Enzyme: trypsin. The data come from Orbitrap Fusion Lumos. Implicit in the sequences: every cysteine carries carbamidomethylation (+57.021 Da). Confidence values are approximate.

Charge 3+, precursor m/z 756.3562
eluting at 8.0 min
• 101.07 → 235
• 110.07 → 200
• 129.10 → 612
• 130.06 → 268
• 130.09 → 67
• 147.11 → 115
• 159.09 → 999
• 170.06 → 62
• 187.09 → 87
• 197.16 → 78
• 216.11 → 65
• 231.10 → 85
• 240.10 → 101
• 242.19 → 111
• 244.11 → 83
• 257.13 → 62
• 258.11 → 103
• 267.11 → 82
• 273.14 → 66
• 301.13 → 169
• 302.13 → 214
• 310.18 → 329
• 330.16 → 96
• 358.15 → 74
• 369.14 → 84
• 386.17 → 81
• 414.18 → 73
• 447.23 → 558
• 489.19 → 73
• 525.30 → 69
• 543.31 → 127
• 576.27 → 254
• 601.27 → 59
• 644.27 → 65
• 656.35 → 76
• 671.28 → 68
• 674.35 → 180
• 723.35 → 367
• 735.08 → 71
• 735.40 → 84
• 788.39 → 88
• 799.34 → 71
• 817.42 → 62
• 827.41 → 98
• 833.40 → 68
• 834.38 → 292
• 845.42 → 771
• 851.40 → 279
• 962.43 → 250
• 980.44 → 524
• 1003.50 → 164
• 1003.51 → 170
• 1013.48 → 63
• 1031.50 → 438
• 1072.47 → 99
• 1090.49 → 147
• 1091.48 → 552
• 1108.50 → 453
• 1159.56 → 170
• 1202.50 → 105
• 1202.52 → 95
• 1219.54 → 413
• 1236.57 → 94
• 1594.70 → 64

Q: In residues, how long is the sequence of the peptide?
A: It has 19 residues.

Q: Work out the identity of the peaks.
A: imm. W at 159.09, b9 at 845.42, y1-H2O at 129.10, y3 at 447.23, y8-NH3 at 1091.48, y7 at 980.44, y8 at 1108.50, b10 at 1031.50, y9-NH3 at 1219.54, y5 at 723.35, y2 at 310.18, y6-NH3 at 834.38, y6 at 851.40, y4 at 576.27, y7-H2O at 962.43, imm. Q at 101.07, internal-TEA at 302.13, imm. H at 110.07, b6 at 674.35, b11 at 1159.56, internal-HY at 301.13, a10 at 1003.50, y8-H2O at 1090.49, b5 at 543.31, y1 at 147.11, b2 at 242.19, internal-QE at 258.11, internal-QE-H2O at 240.10, b9-H2O at 827.41, y9 at 1236.57, b8 at 788.39, internal-TE at 231.10, internal-GW at 244.11, internal-EH at 267.11, internal-QQE at 386.17, b6-H2O at 656.35, internal-GGGW at 358.15, internal-FEH at 414.18, b5-H2O at 525.30, y6-H2O at 833.40, y1-NH3 at 130.09, internal-HY-CO at 273.14, internal-GW-CO at 216.11, b10-H2O at 1013.48, internal-QQ at 257.13, a9 at 817.42

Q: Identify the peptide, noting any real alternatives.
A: {"KLTEAMGGGWQQEQFEHYK": "very strong"}